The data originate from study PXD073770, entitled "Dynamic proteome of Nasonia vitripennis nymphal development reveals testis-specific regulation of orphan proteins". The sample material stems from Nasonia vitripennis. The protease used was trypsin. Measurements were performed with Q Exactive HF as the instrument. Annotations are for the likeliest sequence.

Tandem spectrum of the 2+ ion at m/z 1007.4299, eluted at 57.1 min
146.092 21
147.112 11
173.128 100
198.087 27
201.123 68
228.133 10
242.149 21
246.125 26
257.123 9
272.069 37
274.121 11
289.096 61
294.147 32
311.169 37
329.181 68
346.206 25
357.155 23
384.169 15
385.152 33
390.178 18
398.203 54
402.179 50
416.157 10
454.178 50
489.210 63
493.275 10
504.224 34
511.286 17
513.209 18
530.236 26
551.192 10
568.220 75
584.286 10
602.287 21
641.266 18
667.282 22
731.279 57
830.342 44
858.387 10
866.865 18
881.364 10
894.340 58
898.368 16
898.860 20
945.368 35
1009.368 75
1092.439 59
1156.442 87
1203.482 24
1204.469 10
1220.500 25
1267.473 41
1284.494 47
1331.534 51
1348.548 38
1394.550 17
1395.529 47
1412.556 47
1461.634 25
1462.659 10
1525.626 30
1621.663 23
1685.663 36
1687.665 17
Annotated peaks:
y(1): 147.11
a(2): 173.13
b(2): 201.12
int. VQ: 228.13
int. IQ: 242.15
int. C[Carbamidomethyl]I-CO: 246.13
int. QQ: 257.12
int. C[Carbamidomethyl]I: 274.12
int. QC[Carbamidomethyl]: 289.10
y(2): 294.15
b(3)-H2O: 311.17
b(3): 329.18
y(3)-CH4SO: 390.18
int. QC[Carbamidomethyl]I: 402.18
y(3): 454.18
b(4): 489.21
y(4)-CH4SO: 504.22
int. QC[Carbamidomethyl]IQ: 530.24
y(4)-NH3: 551.19
y(4): 568.22
b(5)-H2O: 584.29
b(5): 602.29
y(5)-CH4SO: 667.28
y(5): 731.28
y(6)-CH4SO: 830.34
y(6): 894.34
y(13)-H2O++: 898.37
y(13)-NH3++: 898.86
y(7)-CH4SO: 945.37
y(7): 1009.37
y(8)-CH4SO: 1092.44
y(8): 1156.44
y(9)-CH4SO: 1220.50
y(9)-NH3: 1267.47
y(9): 1284.49
y(10)-CH4SO: 1348.55
y(10)-H2O: 1394.55
y(10)-NH3: 1395.53
y(10): 1412.56
y(11)-CH4SO: 1461.63
y(11): 1525.63
y(12)-CH4SO: 1621.66
y(12): 1685.66
Best match: TVQC[Carbamidomethyl]IQQFDYYNC[Carbamidomethyl]M[Oxidation]K
Probability: 0.99
Alternatives: none close
Mods: carbamidomethylation on C4, carbamidomethylation on C13 and oxidation on M14
Elemental formula: C86H128N22O28S3
Matched intensity: 78%
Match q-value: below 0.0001
Taxon: Nasonia vitripennis
Order not shown by the fragments: T1-V2